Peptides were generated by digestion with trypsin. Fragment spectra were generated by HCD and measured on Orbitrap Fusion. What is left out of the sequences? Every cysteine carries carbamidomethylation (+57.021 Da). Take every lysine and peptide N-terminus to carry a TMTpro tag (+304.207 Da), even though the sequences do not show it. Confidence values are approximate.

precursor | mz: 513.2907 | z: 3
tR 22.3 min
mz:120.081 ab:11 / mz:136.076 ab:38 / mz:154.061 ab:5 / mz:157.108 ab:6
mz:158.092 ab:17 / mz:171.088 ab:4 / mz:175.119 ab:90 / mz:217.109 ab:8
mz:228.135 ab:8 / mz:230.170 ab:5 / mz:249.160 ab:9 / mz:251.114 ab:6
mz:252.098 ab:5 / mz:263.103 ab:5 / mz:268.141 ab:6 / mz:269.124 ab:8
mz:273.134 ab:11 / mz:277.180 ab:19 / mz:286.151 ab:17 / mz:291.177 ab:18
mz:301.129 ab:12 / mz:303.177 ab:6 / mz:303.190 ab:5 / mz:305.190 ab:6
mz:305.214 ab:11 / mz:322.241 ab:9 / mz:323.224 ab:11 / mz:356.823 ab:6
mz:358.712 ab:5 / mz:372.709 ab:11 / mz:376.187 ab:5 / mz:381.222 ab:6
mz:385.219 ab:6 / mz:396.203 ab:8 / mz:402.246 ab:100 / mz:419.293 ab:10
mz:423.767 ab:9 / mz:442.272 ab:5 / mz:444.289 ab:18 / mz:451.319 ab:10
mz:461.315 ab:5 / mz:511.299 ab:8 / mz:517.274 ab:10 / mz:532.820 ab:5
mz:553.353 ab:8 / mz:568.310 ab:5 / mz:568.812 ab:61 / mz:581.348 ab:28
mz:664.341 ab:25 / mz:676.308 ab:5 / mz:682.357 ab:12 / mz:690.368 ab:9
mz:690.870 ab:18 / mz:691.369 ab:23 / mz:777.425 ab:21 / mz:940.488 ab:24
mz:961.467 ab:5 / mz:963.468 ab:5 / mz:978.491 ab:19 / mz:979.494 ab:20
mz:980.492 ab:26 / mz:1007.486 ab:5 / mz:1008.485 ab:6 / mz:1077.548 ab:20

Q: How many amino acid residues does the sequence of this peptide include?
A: It contains 9 residues.

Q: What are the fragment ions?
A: imm F (120.081) | imm Y (136.076) | y1-H2O (157.108) | y1-NH3 (158.092) | y1 (175.119) | VQ internal (228.135) | FD internal (263.103) | HY-CO internal (273.134) | y2-NH3 (286.151) | b2-NH3 2+ (291.177) | HY internal (301.129) | y2 (303.177) | whole tag (305.214) | b3-NH3 2+ (372.709) | LFD internal (376.187) | b3 2+ (381.222) | y3-NH3 (385.219) | y3 (402.246) | b1 (461.315) | b5 2+ (511.299) | y4 (517.274) | b6 2+ (568.812) | b2-NH3 (581.348) | y5 (664.341) | y6 (777.425) | y7 (940.488) | y8 (1077.548)

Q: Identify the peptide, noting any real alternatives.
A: {"RHYLFDVQR": "99%"}

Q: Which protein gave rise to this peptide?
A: ATP synthase peripheral stalk subunit b, mitochondrial (Atp5pb, P19511), residues 163 to 171.

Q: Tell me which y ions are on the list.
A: y1, y2, y3, y4, y5, y6, y7 and y8.

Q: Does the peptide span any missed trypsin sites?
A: The sequence shows 1: after R1.